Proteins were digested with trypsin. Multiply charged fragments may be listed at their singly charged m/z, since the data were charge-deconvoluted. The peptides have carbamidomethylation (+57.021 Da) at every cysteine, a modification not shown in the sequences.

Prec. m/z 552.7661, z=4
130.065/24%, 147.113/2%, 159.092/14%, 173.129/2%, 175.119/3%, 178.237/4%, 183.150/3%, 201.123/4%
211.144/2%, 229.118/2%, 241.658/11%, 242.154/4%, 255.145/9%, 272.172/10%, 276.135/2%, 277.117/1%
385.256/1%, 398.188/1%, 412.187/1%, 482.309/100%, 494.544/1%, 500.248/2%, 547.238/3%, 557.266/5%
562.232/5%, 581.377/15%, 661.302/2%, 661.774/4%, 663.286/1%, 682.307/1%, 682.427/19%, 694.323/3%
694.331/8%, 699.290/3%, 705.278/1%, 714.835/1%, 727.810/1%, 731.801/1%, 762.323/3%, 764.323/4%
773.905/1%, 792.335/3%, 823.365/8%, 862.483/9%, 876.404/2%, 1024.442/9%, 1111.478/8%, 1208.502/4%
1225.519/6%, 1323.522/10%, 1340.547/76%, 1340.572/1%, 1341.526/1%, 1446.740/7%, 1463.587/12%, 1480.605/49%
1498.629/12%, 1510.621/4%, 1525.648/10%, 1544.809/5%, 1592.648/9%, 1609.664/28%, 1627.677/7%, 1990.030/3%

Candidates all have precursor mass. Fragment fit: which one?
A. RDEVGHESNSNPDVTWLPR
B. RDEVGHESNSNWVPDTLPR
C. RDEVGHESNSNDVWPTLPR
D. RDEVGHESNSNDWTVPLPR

RDEVGHESNSNDWTVPLPR, labeled D. The number of matched b and y ions is 11 for A, 11 for B, 12 for C and 17 for D.

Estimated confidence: almost certain, 99%
What each peak is: 159.092 Imm-W, 173.129 internal TV-CO, 175.119 y1, 183.150 internal PL-CO, 201.123 internal TV, 211.144 internal PL, 229.118 internal EV, 241.658 y4++, 255.145 y2-NH3, 272.172 y2, 385.256 y3, 412.187 b7++, 482.309 y4, 500.248 b4, 547.238 b10-H2O++, 557.266 b5, 581.377 y5, 661.774 b12-H2O++, 682.427 y6, 694.323 b6, 823.365 b7, 1024.442 b9, 1111.478 b10, 1208.502 b11-NH3, 1225.519 b11, 1323.522 b12-NH3, 1340.547 b12, 1609.664 b14-H2O, 1627.677 b14